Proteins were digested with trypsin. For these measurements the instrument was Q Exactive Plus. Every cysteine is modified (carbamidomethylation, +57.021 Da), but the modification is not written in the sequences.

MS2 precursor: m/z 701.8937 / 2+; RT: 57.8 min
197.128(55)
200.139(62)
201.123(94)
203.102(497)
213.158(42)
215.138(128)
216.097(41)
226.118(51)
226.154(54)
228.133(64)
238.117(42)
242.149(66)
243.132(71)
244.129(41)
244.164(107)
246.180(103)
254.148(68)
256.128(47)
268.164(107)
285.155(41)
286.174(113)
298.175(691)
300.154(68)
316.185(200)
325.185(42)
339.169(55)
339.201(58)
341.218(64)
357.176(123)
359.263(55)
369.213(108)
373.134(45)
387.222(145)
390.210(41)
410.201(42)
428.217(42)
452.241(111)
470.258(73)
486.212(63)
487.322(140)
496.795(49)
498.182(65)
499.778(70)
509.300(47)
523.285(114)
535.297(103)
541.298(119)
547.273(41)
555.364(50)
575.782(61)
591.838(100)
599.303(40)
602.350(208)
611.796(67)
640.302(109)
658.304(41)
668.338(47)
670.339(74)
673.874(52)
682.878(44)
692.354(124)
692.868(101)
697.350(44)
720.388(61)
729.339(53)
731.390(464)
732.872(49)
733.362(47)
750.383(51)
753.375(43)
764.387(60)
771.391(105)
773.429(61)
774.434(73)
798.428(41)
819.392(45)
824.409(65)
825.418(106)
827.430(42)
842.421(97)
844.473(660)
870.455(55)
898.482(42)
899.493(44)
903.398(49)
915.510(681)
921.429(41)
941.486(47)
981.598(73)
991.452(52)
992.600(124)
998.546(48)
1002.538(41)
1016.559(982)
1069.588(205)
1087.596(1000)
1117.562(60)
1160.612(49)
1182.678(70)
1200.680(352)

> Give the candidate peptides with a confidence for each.
TTIATALEDQLVK (secure, 99%)

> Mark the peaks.
m/z 246.18: y2
m/z 359.26: y3
m/z 487.32: y4
m/z 602.35: y5
m/z 731.39: y6
m/z 844.47: y7
m/z 915.51: y8
m/z 1016.56: y9
m/z 1087.60: y10
m/z 1200.68: y11
m/z 203.10: b2
m/z 316.19: b3
m/z 387.22: b4
m/z 898.48: y8-17
m/z 998.55: y9-18
m/z 499.78: y9-18^2+
m/z 1069.59: y10-18
m/z 535.30: y10-18^2+
m/z 1182.68: y11-18
m/z 591.84: y11-18^2+
m/z 298.18: b3-18
m/z 369.21: b4-18
m/z 470.26: b5-18
m/z 541.30: b6-18
m/z 197.13: int(TI-18)
m/z 213.16: int(LV)
m/z 215.14: int(TI)
m/z 226.12: int(ATA-18)
m/z 242.15: int(QL)
m/z 243.13: int(LE)
m/z 244.13: int(ATA)
m/z 268.16: int(TIA-18)
m/z 286.17: int(TIA)
m/z 341.22: int(QLV)
m/z 357.18: int(DQL)
m/z 373.13: int(EDQ)
m/z 899.49: y8-17 13C

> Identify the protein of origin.
Uncharacterized protein (PHATRDRAFT_19901, B7FXQ3), residues 10 to 22.

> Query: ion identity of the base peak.
The annotation at m/z 1087.596 is y10, which stands for the last 10 residues (ATALEDQLVK), charge 1+.

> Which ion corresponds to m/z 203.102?
Ion b2 is the peak at m/z 203.102: the first 2 residues (TT), charge 1+.